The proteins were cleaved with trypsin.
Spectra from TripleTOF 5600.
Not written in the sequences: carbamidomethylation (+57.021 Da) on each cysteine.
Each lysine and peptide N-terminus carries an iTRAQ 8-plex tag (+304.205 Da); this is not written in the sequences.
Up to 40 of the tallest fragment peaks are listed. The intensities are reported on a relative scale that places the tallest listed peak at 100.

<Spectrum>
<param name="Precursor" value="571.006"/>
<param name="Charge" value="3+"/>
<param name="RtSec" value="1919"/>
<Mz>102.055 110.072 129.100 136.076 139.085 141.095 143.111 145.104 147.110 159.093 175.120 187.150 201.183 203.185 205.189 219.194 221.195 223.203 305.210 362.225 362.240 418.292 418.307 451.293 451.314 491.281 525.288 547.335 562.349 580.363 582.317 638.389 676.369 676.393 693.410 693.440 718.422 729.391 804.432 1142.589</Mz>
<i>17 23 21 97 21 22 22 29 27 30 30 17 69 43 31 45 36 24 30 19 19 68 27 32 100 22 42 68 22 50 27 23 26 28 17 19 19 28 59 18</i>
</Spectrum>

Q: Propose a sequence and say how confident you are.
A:
1. IEEQLTLEK - 99%

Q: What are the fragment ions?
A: 102.055: imm(E) | 305.210: tag ion | 418.292: b1 | 451.314: y1 | 547.335: b2 | 562.349: y2-H2O | 580.363: y2 | 676.369: b3 | 693.440: y3 | 804.432: b4

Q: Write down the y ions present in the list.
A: y1, y2 and y3.

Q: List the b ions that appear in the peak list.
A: b1, b2, b3 and b4.

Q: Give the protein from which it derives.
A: Serpin domain-containing protein (SERPINB1, A0ABI7ZJH1), residues 322 to 330.